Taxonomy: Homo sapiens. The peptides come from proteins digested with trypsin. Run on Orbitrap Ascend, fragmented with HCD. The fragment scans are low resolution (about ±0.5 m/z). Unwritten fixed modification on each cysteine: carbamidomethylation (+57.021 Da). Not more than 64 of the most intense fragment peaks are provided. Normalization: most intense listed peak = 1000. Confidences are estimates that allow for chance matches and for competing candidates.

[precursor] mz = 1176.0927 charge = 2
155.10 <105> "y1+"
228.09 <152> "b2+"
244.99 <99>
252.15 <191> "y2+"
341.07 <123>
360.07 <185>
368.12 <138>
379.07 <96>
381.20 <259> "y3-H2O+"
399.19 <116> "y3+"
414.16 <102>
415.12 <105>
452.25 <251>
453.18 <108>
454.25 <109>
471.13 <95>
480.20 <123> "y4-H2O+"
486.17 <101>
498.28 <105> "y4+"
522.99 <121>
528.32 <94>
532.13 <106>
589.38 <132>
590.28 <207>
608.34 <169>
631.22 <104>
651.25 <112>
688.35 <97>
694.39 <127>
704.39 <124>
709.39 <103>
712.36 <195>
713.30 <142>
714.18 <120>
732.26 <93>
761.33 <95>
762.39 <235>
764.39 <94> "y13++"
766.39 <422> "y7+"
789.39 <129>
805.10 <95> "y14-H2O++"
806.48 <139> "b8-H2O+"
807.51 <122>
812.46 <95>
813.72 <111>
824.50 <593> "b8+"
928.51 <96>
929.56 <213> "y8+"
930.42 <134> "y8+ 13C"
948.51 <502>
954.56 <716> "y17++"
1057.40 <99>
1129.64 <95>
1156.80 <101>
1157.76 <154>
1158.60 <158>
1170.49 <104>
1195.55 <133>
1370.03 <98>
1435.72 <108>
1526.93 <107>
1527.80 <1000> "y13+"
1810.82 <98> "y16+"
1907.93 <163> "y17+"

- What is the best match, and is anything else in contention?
  VQTDPPSVPICDLYPNGVFPK[Label:13C(6)15N(2)] - high

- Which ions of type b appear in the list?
  b2 and b8.

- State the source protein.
  Methionine aminopeptidase 2 (METAP2, P50579), residues 111 to 131.

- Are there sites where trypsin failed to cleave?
  It has none.

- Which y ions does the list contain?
  y1, y2, y3, y4, y7, y8, y13, y16 and y17.